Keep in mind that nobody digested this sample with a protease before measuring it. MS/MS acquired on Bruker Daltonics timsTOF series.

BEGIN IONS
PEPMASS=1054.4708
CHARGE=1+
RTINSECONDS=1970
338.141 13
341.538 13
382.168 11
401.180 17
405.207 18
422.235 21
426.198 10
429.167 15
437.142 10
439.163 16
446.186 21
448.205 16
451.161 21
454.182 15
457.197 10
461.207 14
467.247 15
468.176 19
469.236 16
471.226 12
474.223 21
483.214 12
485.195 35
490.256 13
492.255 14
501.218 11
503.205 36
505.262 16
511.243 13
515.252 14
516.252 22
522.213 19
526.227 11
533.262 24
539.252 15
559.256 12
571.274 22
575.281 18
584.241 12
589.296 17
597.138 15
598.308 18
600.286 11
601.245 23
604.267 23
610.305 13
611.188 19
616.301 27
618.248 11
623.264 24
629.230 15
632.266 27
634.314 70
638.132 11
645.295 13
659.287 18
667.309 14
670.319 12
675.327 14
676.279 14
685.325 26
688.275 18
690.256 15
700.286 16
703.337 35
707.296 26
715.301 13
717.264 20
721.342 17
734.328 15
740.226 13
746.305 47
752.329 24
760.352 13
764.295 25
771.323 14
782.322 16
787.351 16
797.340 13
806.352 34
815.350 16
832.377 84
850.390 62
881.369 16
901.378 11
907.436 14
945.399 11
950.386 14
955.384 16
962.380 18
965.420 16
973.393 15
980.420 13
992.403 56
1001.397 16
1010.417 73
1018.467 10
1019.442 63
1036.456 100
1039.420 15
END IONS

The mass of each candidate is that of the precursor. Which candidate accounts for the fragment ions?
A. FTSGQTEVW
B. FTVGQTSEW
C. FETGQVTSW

Selected: B, FTVGQTSEW.

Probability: 0.99
Peak labels: prec-H2O (1036.456), b8-H2O (832.377), b6 (634.314), b8 (850.390), b7-H2O (703.337), y7 (806.352), b6-H2O (616.301), y5-H2O (632.266), y6 (707.296), b5 (533.262), b5-NH3 (516.252), internal QTSE (446.186), y4 (522.213), b4 (405.207), b7 (721.342), y6-NH3 (690.256), b5-H2O (515.252), y8 (907.436)